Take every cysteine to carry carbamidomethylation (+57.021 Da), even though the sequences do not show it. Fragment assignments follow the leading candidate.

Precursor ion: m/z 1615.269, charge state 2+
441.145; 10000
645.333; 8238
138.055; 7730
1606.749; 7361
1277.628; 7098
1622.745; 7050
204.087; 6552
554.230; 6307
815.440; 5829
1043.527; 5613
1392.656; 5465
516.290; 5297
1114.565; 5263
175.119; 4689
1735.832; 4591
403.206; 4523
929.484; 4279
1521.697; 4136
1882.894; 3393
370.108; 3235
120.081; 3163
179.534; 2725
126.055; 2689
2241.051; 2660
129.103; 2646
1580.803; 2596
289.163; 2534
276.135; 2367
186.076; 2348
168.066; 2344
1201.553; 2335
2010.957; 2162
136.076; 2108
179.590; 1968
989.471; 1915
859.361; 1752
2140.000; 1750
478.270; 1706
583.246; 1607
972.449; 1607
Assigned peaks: 175.119 y1; 289.163 y2; 403.206 y3; 516.290 y4; 645.333 y5; 815.440 y7; 929.484 y8; 1043.527 y9; 1114.565 y10; 1277.628 y11; 1392.656 y12; 1521.697 y13; 1622.745 y14; 1735.832 y15; 1882.894 y16; 2010.957 y17; 2140.000 y18; 2241.051 y19; 989.471 b9; 583.246 b6-H2O; 859.361 b8-NH3; 972.449 b9-NH3; 1201.553 b11-H2O; 1606.749 precursor-NH3++; 276.135 int. FQ; 120.081 imm F; 136.076 imm Y
Candidate: GENNSVFQLTEQFLTEDYANNGIELNNR [99%]
Modified residues: none | Molecular formula: C138H209N39O51 | Monoisotopic mass: 3228.4960 Da

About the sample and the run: The analysed material came from Bombyx mori. Experimental condition: extract: HILIC glycopeptide enrichment, trypsin in-solution digest. Digest: trypsin. Instrument used: Q Exactive HF. Fragmentation used: HCD.